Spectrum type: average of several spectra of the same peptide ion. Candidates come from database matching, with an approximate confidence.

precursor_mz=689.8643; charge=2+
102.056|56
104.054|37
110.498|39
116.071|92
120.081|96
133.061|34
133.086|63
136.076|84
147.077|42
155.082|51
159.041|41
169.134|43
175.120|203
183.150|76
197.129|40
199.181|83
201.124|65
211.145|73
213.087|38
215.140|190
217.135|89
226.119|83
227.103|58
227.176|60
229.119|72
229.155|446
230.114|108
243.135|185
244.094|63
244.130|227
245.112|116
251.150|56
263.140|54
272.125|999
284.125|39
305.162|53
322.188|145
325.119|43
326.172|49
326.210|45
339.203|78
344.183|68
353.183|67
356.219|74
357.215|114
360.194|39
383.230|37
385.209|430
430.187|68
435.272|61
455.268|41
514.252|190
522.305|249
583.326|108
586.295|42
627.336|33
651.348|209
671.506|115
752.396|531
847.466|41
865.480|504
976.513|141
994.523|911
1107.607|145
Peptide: (+43.01)-DLIELTESLFR [0.99]
Modified residues: carbamylation on the N-terminus
Elemental formula: C61H99N15O21
Theoretical neutral mass: 1377.7140 Da
Stretches of unproven order: none
Matched peaks: {"102.056": "immonium E", "120.081": "immonium F", "159.041": "b1", "175.120": "y1", "197.129": "internal-LT-H2O", "199.181": "internal-LI-CO", "201.124": "internal-SL", "215.140": "internal-LT", "227.176": "internal-LI", "243.135": "internal-IE", "244.130": "a2", "272.125": "b2", "305.162": "y2-NH3", "322.188": "y2", "326.172": "internal-ELT-H2O", "344.183": "internal-ELT", "356.219": "internal-LIE", "357.215": "a3", "385.209": "b3", "435.272": "y3", "514.252": "b4", "522.305": "y4", "627.336": "b5", "651.348": "y5", "752.396": "y6", "847.466": "y7-H2O", "865.480": "y7", "976.513": "y8-H2O", "994.523": "y8", "1107.607": "y9"}

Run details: Taxon: Escherichia coli. The fragmentation method was HCD.